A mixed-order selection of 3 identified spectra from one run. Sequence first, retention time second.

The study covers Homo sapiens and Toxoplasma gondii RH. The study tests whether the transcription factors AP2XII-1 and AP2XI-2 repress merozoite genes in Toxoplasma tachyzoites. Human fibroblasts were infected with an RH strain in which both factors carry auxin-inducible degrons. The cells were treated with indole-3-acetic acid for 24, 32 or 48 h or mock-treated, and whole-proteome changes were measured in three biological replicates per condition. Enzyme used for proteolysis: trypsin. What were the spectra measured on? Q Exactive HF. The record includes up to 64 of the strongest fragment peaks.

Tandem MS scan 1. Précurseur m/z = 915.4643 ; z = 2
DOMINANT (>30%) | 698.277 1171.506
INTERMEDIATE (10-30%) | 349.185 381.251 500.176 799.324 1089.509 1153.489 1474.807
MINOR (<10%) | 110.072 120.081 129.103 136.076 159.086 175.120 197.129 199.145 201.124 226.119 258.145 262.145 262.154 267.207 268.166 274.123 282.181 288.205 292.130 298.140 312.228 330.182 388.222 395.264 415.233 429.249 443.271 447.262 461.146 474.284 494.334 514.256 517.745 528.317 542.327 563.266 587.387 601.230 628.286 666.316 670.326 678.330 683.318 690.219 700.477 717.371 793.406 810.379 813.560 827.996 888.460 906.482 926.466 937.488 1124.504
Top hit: VVIFSLPGAFTPTC[Trioxidation]SSR
Est. probability: 90%
Fragment assignments: 698.277 y(6), 1171.506 y(11), 799.324 y(7), 349.185 y(3), 1153.489 y(11)-18, 500.176 y(4), 262.154 y(2), 528.317 b(5)-18, 175.120 y(1), 312.228 b(3), 199.145 b(2), 601.230 y(5), 120.081 imm(F), 447.262 internal-VIFS, 201.124 internal-SL, 226.119 internal-PGA, 268.166 internal-LPG
tR = 239.5 min

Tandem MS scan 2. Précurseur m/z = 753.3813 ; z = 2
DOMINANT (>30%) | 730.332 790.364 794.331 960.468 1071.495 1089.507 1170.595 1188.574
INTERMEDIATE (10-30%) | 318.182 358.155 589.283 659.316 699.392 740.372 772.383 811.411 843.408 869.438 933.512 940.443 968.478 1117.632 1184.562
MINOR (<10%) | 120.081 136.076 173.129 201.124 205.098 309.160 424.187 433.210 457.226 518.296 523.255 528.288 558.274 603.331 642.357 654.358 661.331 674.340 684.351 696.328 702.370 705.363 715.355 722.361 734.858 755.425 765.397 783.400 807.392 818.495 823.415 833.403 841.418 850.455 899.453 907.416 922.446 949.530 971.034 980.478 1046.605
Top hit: FGIVEGLMTTVHAM
Est. probability: 99%
Fragment assignments: 1089.507 y(10), 960.468 y(9), 1188.574 y(11), 790.364 y(7), 1071.495 y(10)-18, 659.316 y(6), 358.155 y(3), 318.182 b(3), 528.288 b(5)-18, 558.274 y(5), 173.129 internal-TV-28, 120.081 imm(F), 457.226 y(4), 205.098 b(2), 433.210 internal-MTTV, 201.124 internal-TV
tR = 283.4 min

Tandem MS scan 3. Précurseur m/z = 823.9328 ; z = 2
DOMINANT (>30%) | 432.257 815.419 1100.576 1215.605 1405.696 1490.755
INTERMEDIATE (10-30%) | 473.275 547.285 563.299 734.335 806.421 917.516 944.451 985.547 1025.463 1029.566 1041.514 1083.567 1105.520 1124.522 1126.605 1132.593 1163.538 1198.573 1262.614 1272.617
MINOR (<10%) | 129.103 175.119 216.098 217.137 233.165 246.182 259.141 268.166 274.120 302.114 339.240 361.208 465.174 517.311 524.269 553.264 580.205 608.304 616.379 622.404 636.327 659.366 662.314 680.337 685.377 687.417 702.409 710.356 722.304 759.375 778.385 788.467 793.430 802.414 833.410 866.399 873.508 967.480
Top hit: RGPLVVYAEDN[Deamidated]GVTR
Est. probability: 99%
Fragment assignments: 1215.605 b(11), 815.419 precursor-17^2, 1100.576 b(10), 1490.755 y(14), 432.257 y(4), 1272.617 b(12), 547.285 y(5), 1025.463 y(9), 1124.522 y(10), 1198.573 b(11)-17, 985.547 b(9), 175.119 y(1), 662.314 y(6), 268.166 internal-GPL, 622.404 b(6), 259.141 y(2)-17, 608.304 b(11)^2
tR = 65.7 min